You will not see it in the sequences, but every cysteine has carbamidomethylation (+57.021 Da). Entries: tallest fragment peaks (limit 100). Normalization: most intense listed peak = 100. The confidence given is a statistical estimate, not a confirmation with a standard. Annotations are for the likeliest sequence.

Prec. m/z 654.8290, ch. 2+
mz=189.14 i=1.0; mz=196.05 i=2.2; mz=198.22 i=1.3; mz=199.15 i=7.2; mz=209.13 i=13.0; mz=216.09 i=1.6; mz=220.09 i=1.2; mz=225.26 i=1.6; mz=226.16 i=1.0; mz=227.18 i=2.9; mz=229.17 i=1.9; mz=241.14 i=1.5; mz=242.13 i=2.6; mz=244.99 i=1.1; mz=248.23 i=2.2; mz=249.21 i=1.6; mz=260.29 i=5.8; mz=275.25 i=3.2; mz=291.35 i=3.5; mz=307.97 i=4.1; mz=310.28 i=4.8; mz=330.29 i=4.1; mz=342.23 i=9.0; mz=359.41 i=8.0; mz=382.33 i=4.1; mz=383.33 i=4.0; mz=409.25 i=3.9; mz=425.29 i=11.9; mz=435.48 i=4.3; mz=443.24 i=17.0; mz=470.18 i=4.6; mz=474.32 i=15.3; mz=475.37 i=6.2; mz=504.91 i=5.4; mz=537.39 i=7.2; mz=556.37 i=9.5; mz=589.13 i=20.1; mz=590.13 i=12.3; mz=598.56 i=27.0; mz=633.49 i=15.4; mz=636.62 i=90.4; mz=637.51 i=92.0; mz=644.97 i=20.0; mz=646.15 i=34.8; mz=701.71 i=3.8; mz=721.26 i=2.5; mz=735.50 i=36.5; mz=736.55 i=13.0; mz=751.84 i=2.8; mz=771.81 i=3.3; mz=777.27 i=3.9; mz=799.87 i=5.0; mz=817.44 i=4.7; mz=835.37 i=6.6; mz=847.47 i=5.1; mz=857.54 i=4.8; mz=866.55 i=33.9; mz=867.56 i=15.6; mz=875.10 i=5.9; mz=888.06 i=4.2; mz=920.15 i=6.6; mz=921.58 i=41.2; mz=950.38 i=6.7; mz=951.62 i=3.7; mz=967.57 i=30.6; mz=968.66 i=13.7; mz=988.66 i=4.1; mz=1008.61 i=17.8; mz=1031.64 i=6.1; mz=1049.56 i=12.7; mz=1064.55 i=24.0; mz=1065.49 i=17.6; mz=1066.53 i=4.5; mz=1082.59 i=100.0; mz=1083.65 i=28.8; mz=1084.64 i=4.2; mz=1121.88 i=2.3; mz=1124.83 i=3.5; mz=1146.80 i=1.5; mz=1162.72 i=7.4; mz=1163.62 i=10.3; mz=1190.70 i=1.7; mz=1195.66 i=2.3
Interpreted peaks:
260.29,y(2) +IK
359.41,y(3) +V
474.32,y(4) +D
735.50,y(6) +NF
866.55,y(7) +M
967.57,y(8) +T
1082.59,y(9) +D
1195.66,y(10) +L
598.56,y(10)++
227.18,b(2) +(+42.01)-AL
342.23,b(3) +D
443.24,b(4) +T
835.37,b(7) +MNF
950.38,b(8) +D
1049.56,b(9) +V
1162.72,b(10) +I
1064.55,y(9)-H2O
209.13,b(2)-H2O
425.29,b(4)-H2O
556.37,b(5)-H2O
817.44,b(7)-H2O
1031.64,b(9)-H2O
199.15,a(2)
646.15,precursor-H2O++
475.37,y(4) isotope
736.55,y(6) isotope
867.56,y(7) isotope
968.66,y(8) isotope
1065.49,y(9)-H2O isotope
1083.65,y(9) isotope
What it could be:
1. (+42.01)-ALDTMNFDVIK	moderate
Precursor neutral mass: 1307.643 Da

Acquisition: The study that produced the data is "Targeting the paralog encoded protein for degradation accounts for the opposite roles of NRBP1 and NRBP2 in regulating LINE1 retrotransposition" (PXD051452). Derived from Homo sapiens. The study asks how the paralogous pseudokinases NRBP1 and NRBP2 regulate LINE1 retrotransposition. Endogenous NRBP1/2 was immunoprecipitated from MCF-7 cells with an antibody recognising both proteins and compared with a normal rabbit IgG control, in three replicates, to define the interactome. The sample was digested using trypsin. MS2 resolution: low (0.5 m/z tolerance).